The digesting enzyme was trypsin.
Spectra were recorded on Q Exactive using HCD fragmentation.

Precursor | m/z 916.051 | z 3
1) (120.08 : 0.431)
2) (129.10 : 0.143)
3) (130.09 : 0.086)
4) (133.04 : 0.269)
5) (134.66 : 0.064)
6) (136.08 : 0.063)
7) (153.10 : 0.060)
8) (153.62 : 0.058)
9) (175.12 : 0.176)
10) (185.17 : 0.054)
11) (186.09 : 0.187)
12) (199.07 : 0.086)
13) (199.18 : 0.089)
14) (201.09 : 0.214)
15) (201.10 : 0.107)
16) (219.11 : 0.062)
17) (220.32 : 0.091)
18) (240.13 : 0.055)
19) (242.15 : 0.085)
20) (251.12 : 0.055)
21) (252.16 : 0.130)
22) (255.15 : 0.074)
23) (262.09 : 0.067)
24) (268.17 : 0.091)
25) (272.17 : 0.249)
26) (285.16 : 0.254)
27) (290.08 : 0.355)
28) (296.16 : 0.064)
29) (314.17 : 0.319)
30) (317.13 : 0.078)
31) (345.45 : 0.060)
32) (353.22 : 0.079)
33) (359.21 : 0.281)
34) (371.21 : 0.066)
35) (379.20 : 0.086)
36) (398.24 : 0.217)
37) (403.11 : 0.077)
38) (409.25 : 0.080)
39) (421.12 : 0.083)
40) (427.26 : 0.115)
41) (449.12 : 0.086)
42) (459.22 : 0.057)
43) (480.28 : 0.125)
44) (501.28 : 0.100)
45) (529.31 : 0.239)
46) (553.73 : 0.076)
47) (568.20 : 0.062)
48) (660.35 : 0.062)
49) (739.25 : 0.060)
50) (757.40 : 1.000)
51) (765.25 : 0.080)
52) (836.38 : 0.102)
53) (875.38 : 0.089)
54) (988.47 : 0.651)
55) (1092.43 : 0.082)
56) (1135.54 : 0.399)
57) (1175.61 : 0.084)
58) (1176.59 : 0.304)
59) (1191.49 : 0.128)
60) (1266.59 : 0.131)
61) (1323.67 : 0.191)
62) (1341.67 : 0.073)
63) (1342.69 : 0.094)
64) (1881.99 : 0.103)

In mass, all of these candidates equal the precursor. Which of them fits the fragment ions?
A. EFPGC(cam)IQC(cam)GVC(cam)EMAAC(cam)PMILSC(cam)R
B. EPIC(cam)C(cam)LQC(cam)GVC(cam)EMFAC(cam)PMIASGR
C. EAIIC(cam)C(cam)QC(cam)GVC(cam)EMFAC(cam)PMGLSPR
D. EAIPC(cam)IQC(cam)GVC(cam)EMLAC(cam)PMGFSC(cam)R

C, i.e. EAIIC(cam)C(cam)QC(cam)GVC(cam)EMFAC(cam)PMGLSPR.

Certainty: 99%
Matched peaks: F immonium 120.08, C(cam) immonium 133.04, y1 175.12, b2 201.09, internal-FA 219.11, y2-17 255.15, internal-C(cam)E-28 262.09, y2 272.17, internal-C(cam)E 290.08, b3-18 296.16, b3 314.17, internal-C(cam)GV 317.13, y3 359.21, y7^2 379.20, internal-C(cam)EM-18 403.11, b4-18 409.25, internal-C(cam)EM 421.12, b4 427.26, y8^2 459.22, y5 529.31, y6 660.35, y7 757.40, b7 875.38, y9 988.47, b9 1092.43, y10 1135.54, b10 1191.49, y11 1266.59